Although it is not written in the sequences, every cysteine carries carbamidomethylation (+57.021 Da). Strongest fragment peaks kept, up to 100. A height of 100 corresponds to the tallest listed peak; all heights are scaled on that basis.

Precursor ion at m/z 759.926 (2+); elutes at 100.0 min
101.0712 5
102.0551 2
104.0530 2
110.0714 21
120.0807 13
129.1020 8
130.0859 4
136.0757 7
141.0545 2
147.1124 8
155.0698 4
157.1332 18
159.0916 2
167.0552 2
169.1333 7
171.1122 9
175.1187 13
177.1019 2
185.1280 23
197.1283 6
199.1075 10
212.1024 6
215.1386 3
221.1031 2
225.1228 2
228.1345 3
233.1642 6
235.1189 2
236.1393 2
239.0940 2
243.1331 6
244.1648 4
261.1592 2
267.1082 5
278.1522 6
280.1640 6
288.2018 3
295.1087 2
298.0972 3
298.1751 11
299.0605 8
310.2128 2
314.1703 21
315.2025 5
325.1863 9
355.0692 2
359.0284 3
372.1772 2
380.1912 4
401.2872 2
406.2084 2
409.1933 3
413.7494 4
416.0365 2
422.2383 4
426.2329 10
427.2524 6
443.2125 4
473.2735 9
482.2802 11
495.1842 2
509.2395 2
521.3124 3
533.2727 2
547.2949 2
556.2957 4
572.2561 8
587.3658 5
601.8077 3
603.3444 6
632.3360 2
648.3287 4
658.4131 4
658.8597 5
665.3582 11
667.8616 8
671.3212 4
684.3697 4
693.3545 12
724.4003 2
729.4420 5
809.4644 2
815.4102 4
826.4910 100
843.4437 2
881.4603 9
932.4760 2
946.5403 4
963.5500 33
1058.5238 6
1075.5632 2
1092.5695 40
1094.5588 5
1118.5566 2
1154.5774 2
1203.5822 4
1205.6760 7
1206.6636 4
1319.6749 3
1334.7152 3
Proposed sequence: ALELEHPAAWLLR - 99%
Mods: none
Formula: C71H111N19O18
Calculated mass: 1517.8354 Da
Bonds covered: 11 of 12
Annotation: 826.4910 is y7 | 963.5500 is y8 | 185.1280 is b2 | 314.1703 is b3 | 110.0714 is imm(H) | 157.1332 is a2 | 175.1187 is y1 | 693.3545 is b6 | 482.2802 is y8++ | 665.3582 is a6 | 667.8616 is y11++ | 1205.6760 is y10 | 603.3444 is y10++ | 243.1331 is internal LE | 427.2524 is b4 | 729.4420 is y6 | 658.8597 is y11-H2O++ | 587.3658 is y4 | 267.1082 is internal EH | 556.2957 is b5 | 380.1912 is internal LEH | 413.7494 is y7++ | 1334.7152 is y11 | 288.2018 is y2 | 215.1386 is internal LE-CO | 809.4644 is y7-NH3 | 102.0551 is imm(E) | 1075.5632 is y9-NH3 | 225.1228 is internal LE-H2O | 372.1772 is internal ELE | 932.4760 is b9 | 1118.5566 is b10 | 235.1189 is internal HP | 724.4003 is y12++ | 159.0916 is imm(W) | 401.2872 is y3

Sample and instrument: Sample origin: Homo sapiens. Conditions of this sample: material: ejaculated spermatozoa. The digestion used trypsin. Method used for fragmentation: HCD.